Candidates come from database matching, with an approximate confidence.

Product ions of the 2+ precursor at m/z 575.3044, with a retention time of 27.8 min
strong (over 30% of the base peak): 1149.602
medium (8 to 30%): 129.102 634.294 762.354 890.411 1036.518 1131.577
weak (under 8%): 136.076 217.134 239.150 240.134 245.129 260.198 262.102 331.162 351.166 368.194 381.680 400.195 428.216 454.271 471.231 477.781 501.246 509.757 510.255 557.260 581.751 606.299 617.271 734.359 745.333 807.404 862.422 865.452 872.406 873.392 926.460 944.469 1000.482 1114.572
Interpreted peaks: [(136.076, "immonium Y"), (260.198, "y2"), (381.680, "b6^2"), (400.195, "b3"), (471.231, "b4"), (501.246, "b8-NH3^2"), (509.757, "b8^2"), (606.299, "a5"), (617.271, "b5-NH3"), (634.294, "b5"), (734.359, "a6"), (745.333, "b6-NH3"), (762.354, "b6"), (862.422, "a7"), (872.406, "b7-H2O"), (873.392, "b7-NH3"), (890.411, "b7"), (1149.602, "prec")]
Rank 1: QRDAYQQKL [0.99]
Mods: none
Formula: C49H80N16O16
Calculated mass: 1148.5938 Da
Precursor error: +0.4 ppm
Explained intensity: 67%
Cleavages seen: 6 of 8
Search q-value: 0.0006
Source protein: FK506-binding protein 15 (FKBP15, Q5T1M5)
Precursor neutral mass: 1148.594 Da
Residues the ladder does not order: Q1-D3

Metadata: The sample is from Homo sapiens. The sample: material: primary tumor tissue (colon); clinical group: colorectal adenocarcinoma; extract: HLA class I peptides (W6/32 immunoprecipitation). The peptides under study were measured in the absence of a protease digestion step. Spectrometer: Orbitrap Ascend.